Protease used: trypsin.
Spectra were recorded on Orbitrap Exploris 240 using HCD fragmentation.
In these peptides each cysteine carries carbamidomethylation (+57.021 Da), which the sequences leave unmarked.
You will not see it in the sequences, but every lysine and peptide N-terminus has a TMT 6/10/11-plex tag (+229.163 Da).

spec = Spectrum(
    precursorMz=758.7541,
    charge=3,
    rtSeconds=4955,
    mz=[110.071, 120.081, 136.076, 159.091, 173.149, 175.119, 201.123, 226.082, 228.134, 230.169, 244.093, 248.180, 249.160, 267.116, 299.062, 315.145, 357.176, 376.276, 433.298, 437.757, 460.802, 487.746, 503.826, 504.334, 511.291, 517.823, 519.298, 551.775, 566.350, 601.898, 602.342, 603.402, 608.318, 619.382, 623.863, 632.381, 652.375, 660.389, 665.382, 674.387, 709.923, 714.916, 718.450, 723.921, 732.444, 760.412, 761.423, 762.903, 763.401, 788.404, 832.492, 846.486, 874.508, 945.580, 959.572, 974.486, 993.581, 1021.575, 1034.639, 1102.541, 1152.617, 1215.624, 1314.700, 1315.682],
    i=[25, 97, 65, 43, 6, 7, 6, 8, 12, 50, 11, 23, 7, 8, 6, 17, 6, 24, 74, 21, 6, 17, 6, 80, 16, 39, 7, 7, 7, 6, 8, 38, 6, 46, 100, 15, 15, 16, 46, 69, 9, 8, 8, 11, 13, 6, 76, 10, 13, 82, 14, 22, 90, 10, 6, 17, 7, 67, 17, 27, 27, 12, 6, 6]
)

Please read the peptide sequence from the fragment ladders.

The precursor is at m/z 758.7541, its charge is 3+, and its neutral mass is 2273.240 Da.

Start at 19.018 (water plus a proton) and follow the y series from the C-terminus:
y1 376.276: +357.258 = K(+229.16)
y2 433.298: +57.022 = G
y3 504.334: +71.036 = A
y4 603.402: +99.068 = V
y5 732.444: +129.042 = E
y6 846.486: +114.042 = N
y7 959.572: +113.086 = L/I
From the end of the y ladder to the whole peptide (MH+): 1314.68 = a stretch that the mass alone does not identify

b series, reading in from the N-terminus, initial value a proton (1.007):
b? 519.298: +518.291 = a stretch that the mass alone does not identify
b? 632.381: +113.083 = L/I
b? 761.423: +129.042 = E
b? 874.508: +113.085 = L/I
b? 1021.575: +147.067 = F
b? 1152.617: +131.042 = M
b? 1315.682: +163.065 = Y

Putting the steps together: {518.291}LELFMYLNEVAGK. This is not a full sequence. I and L are not distinguished.

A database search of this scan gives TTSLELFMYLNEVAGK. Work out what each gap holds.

The gap of 518.291 is [+229.1629]-TTS, calculated 518.290.
Peptide mass: 2273.238 Da (calculated).

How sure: 0.99
Annotation:
| m/z | ion |
|---|---|
| 376.276 | y1 |
| 433.298 | y2 |
| 504.334 | y3 |
| 603.402 | y4 |
| 732.444 | y5 |
| 846.486 | y6 |
| 959.572 | y7 |
| 519.298 | b3 |
| 632.381 | b4 |
| 761.423 | b5 |
| 874.508 | b6 |
| 1021.575 | b7 |
| 1152.617 | b8 |
| 1315.682 | b9 |
| 993.581 | a7 |
| 201.123 | int SL |
| 226.082 | int NE-H2O |
| 228.134 | int LN |
| 244.093 | int NE |
| 357.176 | int LNE |
| 120.081 | imm. F |
| 136.076 | imm. Y |
| 230.169 | tag ion |